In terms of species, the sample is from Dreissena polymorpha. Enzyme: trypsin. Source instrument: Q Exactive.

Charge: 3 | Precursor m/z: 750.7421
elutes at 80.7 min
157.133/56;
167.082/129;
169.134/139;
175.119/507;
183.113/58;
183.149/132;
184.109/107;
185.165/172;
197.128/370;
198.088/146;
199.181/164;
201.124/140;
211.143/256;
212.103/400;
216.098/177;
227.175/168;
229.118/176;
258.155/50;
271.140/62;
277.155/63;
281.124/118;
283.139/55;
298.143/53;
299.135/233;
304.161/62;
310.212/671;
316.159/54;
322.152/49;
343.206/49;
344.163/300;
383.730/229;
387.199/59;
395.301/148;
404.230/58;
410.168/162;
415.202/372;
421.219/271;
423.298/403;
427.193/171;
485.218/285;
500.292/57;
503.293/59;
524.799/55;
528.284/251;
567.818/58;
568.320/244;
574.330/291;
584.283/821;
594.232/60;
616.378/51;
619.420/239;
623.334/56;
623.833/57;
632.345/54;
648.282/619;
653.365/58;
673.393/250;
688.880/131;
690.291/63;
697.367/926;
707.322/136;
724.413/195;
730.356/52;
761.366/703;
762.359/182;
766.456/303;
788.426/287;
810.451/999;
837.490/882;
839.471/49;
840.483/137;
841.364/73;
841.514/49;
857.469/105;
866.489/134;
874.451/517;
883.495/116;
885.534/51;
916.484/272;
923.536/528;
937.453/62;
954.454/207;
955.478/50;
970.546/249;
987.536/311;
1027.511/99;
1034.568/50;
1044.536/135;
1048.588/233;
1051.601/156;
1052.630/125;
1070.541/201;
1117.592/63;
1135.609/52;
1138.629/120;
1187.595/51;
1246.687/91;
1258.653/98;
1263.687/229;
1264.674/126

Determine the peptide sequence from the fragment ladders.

The precursor is at m/z 750.7421, its charge is 3+, and its neutral mass is 2249.204 Da.

y ladder (C-terminus first), start = water + proton (19.018):
y1 175.119: +156.101 = R
y2 322.152: +147.033 = M(+15.99)
y3 485.218: +163.066 = Y
y4 648.282: +163.064 = Y
y5 761.366: +113.084 = L/I
y6 874.451: +113.085 = L/I
y7 987.536: +113.085 = L/I
Last y ion to whole peptide (MH+): 1262.68 = a gap that this step does not resolve

b series, read from the N-terminus, starting from a proton (1.007):
b2 211.143: +210.136 = a gap that fits L/I + P (order open)
b3 310.212: +99.069 = V
b4 423.298: +113.086 = L/I
b6 619.420: +196.122 = a gap that fits P + V (order open)
b7 766.456: +147.036 = M(+15.99)
b8 837.490: +71.034 = A
b10 1048.588: +211.098 = a gap that fits N + P (order open)
b11 1135.609: +87.021 = S
b12 1263.687: +128.078 = Q

These singly charged ions give only part of the sequence: <210.136>VL<196.122>M[+15.9949]A<211.098>SQLLLYYM[+15.9949]R. I and L are not distinguished.

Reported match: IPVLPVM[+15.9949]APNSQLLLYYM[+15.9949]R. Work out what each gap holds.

210.136 Da is IP, whose residues add up to 210.137.
196.122 Da is PV, whose residues add up to 196.121.
211.098 Da is PN, whose residues add up to 211.096.
The peptide's calculated mass is 2249.195 Da.

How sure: 95%
Labelled peaks:
175.12: y1
183.15: a2
211.14: b2
258.16: y2-CH4SO
281.12: internal-PNS-H2O
283.14: internal-APN
299.14: internal-PNS
310.21: b3
322.15: y2
344.16: internal-PVM[+15.9949]
395.30: a4
415.20: internal-PVM[+15.9949]A
421.22: y3-CH4SO
423.30: b4
427.19: internal-PNSQ
485.22: y3
584.28: y4-CH4SO
619.42: b6
648.28: y4
653.37: internal-PNSQLL
697.37: y5-CH4SO
761.37: y5
766.46: b7
810.45: y6-CH4SO
837.49: b8
874.45: y6
923.54: y7-CH4SO
987.54: y7
1048.59: b10
1051.60: y8-CH4SO
1135.61: b11
1138.63: y9-CH4SO
1263.69: b12